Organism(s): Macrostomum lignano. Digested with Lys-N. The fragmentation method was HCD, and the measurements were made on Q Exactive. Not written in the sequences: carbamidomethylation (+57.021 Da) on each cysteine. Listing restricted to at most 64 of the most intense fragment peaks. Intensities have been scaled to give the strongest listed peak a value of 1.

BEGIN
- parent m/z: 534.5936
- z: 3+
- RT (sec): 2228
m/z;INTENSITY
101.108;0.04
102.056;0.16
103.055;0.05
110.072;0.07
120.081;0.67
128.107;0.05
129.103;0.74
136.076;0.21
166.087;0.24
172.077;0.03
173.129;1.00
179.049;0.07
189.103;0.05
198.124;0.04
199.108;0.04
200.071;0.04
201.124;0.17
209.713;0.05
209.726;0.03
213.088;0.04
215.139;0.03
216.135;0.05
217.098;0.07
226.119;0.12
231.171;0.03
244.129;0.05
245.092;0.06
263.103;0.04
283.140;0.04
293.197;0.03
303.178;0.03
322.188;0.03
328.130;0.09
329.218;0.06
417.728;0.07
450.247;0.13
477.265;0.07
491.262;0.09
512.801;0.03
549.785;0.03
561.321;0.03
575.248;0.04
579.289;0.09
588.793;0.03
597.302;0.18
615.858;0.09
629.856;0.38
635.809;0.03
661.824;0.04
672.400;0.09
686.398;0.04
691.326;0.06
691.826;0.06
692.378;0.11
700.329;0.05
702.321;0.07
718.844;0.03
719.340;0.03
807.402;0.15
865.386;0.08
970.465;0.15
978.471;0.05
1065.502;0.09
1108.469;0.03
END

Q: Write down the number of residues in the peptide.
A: A total of 13 residues.

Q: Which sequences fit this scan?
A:
- KSIYGERFPDENF, secure

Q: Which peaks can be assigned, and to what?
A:
  166.087 y1
  216.135 b2
  329.218 b3
  417.728 b7^2+
  491.262 b8^2+
  597.302 b10^2+
  661.824 b11^2+
  718.844 b12^2+
  263.103 y2-NH3
  198.124 b2-H2O
  199.108 b2-NH3
  588.793 b10-NH3^2+
  101.108 a1
  102.056 Imm-E
  120.081 Imm-F
  136.076 Imm-Y
  719.340 b12^2+ M+1

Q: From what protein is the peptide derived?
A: Peptidyl-prolyl cis-trans isomerase (A0A1I8HYP9), residues 102 to 114 (not unique: other genes encoding it, 2).